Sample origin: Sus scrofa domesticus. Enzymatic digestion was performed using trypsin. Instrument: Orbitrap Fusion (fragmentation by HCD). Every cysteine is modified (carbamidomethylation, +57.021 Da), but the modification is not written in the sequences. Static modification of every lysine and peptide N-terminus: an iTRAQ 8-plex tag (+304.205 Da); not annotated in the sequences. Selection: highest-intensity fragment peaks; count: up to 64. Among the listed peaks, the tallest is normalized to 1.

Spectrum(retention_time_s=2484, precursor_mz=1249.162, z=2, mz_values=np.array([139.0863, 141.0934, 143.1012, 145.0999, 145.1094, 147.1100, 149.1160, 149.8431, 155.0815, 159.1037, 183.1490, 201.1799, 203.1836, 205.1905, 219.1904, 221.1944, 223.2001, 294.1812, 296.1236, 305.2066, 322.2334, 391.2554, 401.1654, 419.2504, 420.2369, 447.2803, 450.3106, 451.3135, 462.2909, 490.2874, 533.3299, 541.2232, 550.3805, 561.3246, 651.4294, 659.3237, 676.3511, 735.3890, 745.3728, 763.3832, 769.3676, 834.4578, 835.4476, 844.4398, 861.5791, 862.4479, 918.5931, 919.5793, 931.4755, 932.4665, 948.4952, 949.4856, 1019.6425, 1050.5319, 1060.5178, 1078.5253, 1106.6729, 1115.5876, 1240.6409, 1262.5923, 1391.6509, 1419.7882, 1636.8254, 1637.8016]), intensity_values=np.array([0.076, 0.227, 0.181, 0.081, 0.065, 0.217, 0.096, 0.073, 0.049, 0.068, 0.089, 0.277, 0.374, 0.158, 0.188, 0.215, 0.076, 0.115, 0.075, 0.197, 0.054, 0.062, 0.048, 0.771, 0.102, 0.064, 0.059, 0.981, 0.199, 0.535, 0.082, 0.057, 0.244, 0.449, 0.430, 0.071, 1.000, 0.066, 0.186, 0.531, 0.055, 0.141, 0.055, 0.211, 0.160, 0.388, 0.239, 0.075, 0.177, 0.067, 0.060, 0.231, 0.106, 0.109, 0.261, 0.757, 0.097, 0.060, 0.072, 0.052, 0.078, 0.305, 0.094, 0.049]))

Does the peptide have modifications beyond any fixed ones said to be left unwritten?
No, none.

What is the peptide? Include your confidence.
{"NAADSVSEPSESTGPITVK": "99%"}

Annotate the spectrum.
internal GP	155.0815
a1	391.2554
internal SEPS	401.1654
b1	419.2504
y1	451.3135
a2	462.2909
b2	490.2874
a3	533.3299
y2	550.3805
b3	561.3246
y3	651.4294
b4-NH3	659.3237
b4	676.3511
a5	735.3890
b5-H2O	745.3728
b5	763.3832
a6	834.4578
b6-H2O	844.4398
y5	861.5791
b6	862.4479
y6	918.5931
b7-H2O	931.4755
b7-NH3	932.4665
b7	949.4856
y7	1019.6425
a8	1050.5319
b8-H2O	1060.5178
b8	1078.5253
y8	1106.6729
precursor-NH3^2+	1240.6409
b10	1262.5923
b11	1391.6509
y11	1419.7882

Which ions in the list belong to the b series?
b1, b2, b3, b4, b5, b6, b7, b8, b10 and b11.

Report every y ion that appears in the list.
y1, y2, y3, y5, y6, y7, y8 and y11.

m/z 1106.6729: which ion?
The ion y8 accounts for m/z 1106.6729: the last 8 residues (STGPITVK), charge 1+.